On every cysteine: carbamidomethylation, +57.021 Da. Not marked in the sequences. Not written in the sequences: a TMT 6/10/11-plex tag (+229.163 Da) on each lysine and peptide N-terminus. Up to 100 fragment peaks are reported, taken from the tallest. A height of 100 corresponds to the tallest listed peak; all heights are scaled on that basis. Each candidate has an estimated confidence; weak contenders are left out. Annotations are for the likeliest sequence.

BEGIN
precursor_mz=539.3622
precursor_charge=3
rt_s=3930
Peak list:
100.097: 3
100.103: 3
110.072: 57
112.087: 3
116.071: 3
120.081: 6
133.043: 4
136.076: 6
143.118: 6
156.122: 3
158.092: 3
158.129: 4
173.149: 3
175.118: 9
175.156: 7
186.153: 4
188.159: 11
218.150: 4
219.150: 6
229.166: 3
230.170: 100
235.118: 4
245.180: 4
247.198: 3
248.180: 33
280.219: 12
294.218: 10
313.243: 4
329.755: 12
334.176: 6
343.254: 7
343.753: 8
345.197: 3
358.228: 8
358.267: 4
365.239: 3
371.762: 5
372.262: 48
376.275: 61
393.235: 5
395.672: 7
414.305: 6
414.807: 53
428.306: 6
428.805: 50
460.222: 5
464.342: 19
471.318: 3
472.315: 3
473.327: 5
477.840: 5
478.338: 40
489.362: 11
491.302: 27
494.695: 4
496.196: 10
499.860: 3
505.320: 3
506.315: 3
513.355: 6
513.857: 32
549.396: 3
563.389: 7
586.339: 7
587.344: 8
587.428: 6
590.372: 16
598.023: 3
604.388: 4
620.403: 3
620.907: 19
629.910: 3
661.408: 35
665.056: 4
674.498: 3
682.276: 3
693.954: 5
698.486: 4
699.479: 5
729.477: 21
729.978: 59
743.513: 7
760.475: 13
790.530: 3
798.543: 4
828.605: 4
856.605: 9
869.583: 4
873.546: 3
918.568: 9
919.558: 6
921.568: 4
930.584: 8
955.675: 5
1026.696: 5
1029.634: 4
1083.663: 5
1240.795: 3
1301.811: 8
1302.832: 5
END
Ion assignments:
230.170  intact tag
358.267  a2
372.262  b3^2
376.275  y1
428.805  b4^2
478.338  b5^2
491.302  y2
563.389  b7^2
604.388  y3
620.907  b8^2
661.408  y4
743.513  b3
760.475  y5
828.605  a4
856.605  b4
873.546  y6
955.675  b5
1240.795  b8
Assignment: VGKLVGLDK
Confidence in the match: weak
Not ruled out: VGKLGVLDK (very weak)

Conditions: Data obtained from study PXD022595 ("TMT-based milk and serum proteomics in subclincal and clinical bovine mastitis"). The sample derives from Bos taurus. The digest was prepared with trypsin. Spectrometer: Q Exactive.